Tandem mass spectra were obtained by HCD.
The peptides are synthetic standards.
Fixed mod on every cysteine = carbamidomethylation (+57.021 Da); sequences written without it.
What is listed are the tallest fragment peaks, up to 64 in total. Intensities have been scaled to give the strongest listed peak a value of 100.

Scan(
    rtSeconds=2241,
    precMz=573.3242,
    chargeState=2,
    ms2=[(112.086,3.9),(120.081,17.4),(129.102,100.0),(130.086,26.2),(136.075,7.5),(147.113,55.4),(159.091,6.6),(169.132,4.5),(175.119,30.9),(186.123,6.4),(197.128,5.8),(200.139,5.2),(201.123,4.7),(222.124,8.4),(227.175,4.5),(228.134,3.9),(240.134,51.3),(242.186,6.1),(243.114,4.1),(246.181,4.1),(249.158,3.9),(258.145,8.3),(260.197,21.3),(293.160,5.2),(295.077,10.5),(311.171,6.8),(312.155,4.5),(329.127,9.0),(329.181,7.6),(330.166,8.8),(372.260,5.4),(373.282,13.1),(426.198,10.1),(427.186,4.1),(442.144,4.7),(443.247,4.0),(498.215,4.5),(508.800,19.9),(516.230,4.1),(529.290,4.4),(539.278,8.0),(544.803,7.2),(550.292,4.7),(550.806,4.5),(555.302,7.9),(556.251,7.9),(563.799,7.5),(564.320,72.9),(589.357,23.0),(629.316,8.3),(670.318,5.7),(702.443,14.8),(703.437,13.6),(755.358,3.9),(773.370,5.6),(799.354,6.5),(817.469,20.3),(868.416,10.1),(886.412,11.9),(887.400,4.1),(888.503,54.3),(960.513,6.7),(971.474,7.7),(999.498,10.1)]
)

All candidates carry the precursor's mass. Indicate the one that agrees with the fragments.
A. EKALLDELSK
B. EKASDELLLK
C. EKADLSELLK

(C)

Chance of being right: 99%
Interpreted peaks: {"147.11": "y1+", "260.20": "y2+", "373.28": "y3+", "589.36": "y5+", "702.44": "y6+", "817.47": "y7+", "888.50": "y8+", "508.80": "y9++", "258.15": "b2+", "329.18": "b3+", "773.37": "b7+", "129.10": "y1-H2O+", "130.09": "y1-NH3+", "242.19": "y2-H2O+", "240.13": "b2-H2O+", "311.17": "b3-H2O+", "312.16": "b3-NH3+", "426.20": "b4-H2O+", "427.19": "b4-NH3+", "539.28": "b5-H2O+", "755.36": "b7-H2O+", "564.32": "precursor-H2O++", "200.14": "int KA", "201.12": "int LS", "227.18": "int LL", "330.17": "int LSE", "443.25": "int LSEL"}